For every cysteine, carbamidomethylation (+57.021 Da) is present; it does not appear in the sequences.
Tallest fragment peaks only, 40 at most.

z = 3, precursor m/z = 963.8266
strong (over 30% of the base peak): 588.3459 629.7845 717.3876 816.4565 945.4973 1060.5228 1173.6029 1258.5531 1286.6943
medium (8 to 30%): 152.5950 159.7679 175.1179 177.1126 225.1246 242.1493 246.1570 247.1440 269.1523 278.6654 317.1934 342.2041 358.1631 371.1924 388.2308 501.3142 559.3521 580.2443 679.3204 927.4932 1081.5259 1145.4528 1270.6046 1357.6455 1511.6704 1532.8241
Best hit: IQEMVEEDGNLVFVLIDEVESLAAAR
How sure: confident
Mods: none
Molecular formula: C126H205N31O44S
Calculated monoisotopic mass: 2888.4477 Da
Precursor error: +3.5 ppm
Bond coverage: 16 of 25
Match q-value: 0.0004
Measured neutral mass: 2888.458 Da
Order not fixed by the main ion series: I1-Q2, M4-L11, F13-V14
Ions assigned:
175.1179 → y1
246.1570 → y2
317.1934 → y3
388.2308 → y4
501.3142 → y5
588.3459 → y6
717.3876 → y7
816.4565 → y8
945.4973 → y9
1060.5228 → y10
1173.6029 → y11
1286.6943 → y12
1532.8241 → y14
242.1493 → b2
371.1924 → b3
1258.5531 → b11
927.4932 → y9-H2O
225.1246 → b2-NH3
247.1440 → int VF
342.2041 → int LID
358.1631 → int VEE

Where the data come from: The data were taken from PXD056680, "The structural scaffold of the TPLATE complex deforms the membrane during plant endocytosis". Taxon: Arabidopsis thaliana. Purified TPLATE complex crosslinked with DSSO in solution, reduced, alkylated, Trypsin/LysC digested; nanoLC on 50 cm μPAC C18 column, Orbitrap Fusion Lumos data-dependent acquisition with stepped HCD. Proteolytic enzyme: trypsin.